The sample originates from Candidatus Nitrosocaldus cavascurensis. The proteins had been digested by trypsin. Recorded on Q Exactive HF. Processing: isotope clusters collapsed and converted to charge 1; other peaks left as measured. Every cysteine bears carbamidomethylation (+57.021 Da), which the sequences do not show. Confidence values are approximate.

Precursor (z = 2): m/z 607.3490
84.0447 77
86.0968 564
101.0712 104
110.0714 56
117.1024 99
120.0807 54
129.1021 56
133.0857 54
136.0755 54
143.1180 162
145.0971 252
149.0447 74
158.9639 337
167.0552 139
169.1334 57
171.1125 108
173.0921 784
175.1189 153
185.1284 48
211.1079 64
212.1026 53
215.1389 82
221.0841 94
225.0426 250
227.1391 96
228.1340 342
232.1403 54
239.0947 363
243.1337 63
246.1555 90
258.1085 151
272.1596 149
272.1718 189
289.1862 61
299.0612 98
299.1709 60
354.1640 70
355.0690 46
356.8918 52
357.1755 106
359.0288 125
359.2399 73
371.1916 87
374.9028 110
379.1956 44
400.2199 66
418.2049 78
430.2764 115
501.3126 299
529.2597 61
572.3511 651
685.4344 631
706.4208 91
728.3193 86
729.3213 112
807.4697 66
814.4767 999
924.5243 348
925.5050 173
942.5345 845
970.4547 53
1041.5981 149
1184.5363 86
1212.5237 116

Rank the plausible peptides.
TAVQELAAAIAR
ID confidence: confident

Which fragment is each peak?
- E-H2O immonium, 84.04
- L/I immonium, 86.10
- Q immonium, 101.07
- internal AV-CO, 143.12
- a2+, 145.10
- internal AV, 171.11
- b2+, 173.09
- y1+, 175.12
- internal LA, 185.13
- internal EL-CO, 215.14
- internal VQ, 228.13
- internal EL, 243.13
- y2+, 246.16
- internal QE, 258.11
- b3+, 272.16
- internal AVQ, 299.17
- internal VQE, 357.18
- y3+, 359.24
- internal QEL, 371.19
- b4+, 400.22
- y4+, 430.28
- y5+, 501.31
- b5+, 529.26
- y6+, 572.35
- y7+, 685.43
- y8+, 814.48
- y9-H2O+, 924.52
- y9-NH3+, 925.51
- y9+, 942.53
- y10+, 1041.60

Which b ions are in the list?
b2, b3, b4 and b5.

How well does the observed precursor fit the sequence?
The mass error is +0.7 ppm, as the calculated m/z is 607.3486.

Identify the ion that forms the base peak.
m/z 814.4767 = y8+; the last 8 residues (ELAAAIAR), charge 1+.